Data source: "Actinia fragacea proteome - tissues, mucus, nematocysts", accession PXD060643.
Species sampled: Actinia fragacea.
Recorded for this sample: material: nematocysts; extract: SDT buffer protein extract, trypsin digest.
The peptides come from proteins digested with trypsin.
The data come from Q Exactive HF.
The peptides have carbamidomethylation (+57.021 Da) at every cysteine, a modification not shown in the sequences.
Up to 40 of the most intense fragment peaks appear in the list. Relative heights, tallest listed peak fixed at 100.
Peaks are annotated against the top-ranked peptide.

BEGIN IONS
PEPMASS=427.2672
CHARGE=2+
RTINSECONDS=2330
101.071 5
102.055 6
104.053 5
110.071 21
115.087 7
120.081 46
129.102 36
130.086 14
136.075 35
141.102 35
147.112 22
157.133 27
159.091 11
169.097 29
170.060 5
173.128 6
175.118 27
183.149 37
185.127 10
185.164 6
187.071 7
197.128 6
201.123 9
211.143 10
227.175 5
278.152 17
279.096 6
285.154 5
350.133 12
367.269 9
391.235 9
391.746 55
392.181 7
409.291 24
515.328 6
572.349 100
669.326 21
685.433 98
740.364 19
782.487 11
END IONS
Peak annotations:
175.118  y1
515.328  y4
572.349  y5
685.433  y6
782.487  y7
391.746  y7++
169.097  b2
141.102  a2
183.149  internal-PL-CO
211.143  internal-PL
227.175  internal-LI
285.154  internal-LGN
Proposed peptide: APLGNLIR
P(correct): 0.99
Mods: none; Matched intensity: 51%; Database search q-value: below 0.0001; Neutral mass: 852.520 Da